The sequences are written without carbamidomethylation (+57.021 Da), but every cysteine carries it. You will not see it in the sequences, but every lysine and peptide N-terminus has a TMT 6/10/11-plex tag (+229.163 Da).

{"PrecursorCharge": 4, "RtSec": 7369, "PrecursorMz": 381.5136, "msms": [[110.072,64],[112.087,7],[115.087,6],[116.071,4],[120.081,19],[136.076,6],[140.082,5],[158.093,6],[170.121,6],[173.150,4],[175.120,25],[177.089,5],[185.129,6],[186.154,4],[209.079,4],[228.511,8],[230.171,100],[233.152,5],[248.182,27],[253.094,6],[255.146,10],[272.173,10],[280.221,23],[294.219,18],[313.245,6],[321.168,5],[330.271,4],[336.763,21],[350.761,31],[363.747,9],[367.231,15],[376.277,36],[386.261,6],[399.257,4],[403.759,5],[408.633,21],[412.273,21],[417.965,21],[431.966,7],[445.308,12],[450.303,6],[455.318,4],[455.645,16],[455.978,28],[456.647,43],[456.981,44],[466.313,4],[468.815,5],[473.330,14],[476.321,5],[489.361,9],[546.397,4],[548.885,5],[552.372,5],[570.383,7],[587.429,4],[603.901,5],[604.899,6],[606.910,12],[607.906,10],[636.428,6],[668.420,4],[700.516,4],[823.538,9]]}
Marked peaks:
m/z 175.120: y1
m/z 272.173: y2
m/z 363.747: y4^2+
m/z 823.538: y5
m/z 412.273: y5^2+
m/z 468.815: y6^2+
m/z 587.429: b1
m/z 294.219: b1^2+
m/z 700.516: b2
m/z 350.761: b2^2+
m/z 417.965: b5^3+
m/z 158.093: y1-NH3
m/z 255.146: y2-NH3
m/z 403.759: y5-NH3^2+
m/z 552.372: internal PPK
m/z 112.087: Imm-R-NH3
m/z 230.171: whole tag
Candidates, best first:
1) KIPPKPR, probability 0.98
PTMs: only the fixed ones
Theoretical neutral mass: 1522.0328 Da
Error: -4.9 ppm
Backbone bonds with an ion: 5 of 6
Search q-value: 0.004
Neutral mass: 1522.025 Da
Termini: one end was not made by the enzyme
Order not shown by the fragments: P4-K5

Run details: The specimen is from Saccharomyces cerevisiae. The study asks which nuclear proteins change in abundance in the earliest stages of replicative aging in budding yeast. Nuclei from young daughter cells (about 0-2 generations) and moderately aged mother cells (about 6-7 generations) from mini-chemostat aging devices were compared by TMT proteomics, with 5 biological replicates per group multiplexed together. The enzyme used for digestion was trypsin. Source instrument: Q Exactive.